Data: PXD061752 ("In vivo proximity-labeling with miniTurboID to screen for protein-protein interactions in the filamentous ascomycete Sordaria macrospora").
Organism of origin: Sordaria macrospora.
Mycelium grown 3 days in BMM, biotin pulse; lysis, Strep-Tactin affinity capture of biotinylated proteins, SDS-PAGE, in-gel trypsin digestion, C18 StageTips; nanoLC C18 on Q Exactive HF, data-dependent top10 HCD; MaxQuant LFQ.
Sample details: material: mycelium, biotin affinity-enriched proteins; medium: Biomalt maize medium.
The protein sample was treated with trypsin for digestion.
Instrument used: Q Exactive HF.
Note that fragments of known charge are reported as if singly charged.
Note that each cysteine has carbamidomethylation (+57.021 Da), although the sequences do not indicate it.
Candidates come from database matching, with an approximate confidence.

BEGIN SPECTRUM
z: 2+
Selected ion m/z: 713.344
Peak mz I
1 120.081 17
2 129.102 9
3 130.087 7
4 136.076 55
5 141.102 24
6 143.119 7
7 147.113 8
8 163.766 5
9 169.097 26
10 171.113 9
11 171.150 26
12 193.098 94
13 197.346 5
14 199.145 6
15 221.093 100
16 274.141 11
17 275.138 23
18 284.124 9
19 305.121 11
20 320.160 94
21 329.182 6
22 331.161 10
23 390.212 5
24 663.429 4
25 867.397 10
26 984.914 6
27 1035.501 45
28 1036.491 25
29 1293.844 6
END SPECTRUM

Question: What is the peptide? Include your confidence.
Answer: GYVAPADSFQGWK (high)

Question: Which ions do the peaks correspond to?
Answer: [(120.081, "Imm-F"), (129.102, "y(1)-H2O"), (130.087, "y(1)-NH3"), (136.076, "Imm-Y"), (141.102, "int AP-CO"), (143.119, "int VA-CO"), (147.113, "y(1)"), (169.097, "int AP"), (171.113, "int VA"), (193.098, "a(2)"), (221.093, "b(2)"), (284.124, "int PAD"), (320.160, "b(3)"), (390.212, "y(3)"), (867.397, "y(7)"), (1035.501, "y(9)"), (1036.491, "b(10)")]

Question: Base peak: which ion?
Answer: The peak at m/z 221.093 comes from b(2), that is, the first 2 residues (GY), charge 1+.

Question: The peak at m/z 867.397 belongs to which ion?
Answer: m/z 867.397 is due to y(7), that is, the last 7 residues (DSFQGWK), charge 1+.